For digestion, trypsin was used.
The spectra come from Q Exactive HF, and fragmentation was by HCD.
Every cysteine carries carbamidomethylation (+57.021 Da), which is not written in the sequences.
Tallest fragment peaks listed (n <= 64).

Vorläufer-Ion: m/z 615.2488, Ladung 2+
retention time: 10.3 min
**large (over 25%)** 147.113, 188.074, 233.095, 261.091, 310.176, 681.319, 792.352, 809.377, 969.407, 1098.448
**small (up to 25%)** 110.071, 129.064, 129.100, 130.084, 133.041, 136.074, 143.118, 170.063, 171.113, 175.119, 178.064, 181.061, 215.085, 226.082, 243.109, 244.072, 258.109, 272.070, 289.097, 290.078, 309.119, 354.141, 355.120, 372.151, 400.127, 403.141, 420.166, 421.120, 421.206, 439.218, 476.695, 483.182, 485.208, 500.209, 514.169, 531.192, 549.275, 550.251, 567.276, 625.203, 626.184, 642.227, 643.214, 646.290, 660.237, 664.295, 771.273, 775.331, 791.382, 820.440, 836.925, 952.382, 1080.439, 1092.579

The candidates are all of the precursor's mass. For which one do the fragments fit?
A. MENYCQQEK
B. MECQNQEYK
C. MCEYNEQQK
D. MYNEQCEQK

Answer: B, MECQNQEYK.

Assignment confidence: 0.99
Labelled peaks: 147.113 y1, 310.176 y2, 439.218 y3, 567.276 y4, 681.319 y5, 809.377 y6, 969.407 y7, 485.208 y7^2, 1098.448 y8, 261.091 b2, 421.120 b3, 130.084 y1-NH3, 421.206 y3-H2O, 550.251 y4-NH3, 664.295 y5-NH3, 792.352 y6-NH3, 952.382 y7-NH3, 476.695 y7-NH3^2, 1080.439 y8-H2O, 233.095 a2, 243.109 int. QN, 258.109 int. QE, 272.070 int. EC-H2O, 289.097 int. CQ, 290.078 int. EC, 354.141 int. NQE-H2O, 372.151 int. NQE, 403.141 int. CQN, 500.209 int. QNQE, 136.074 immonium Y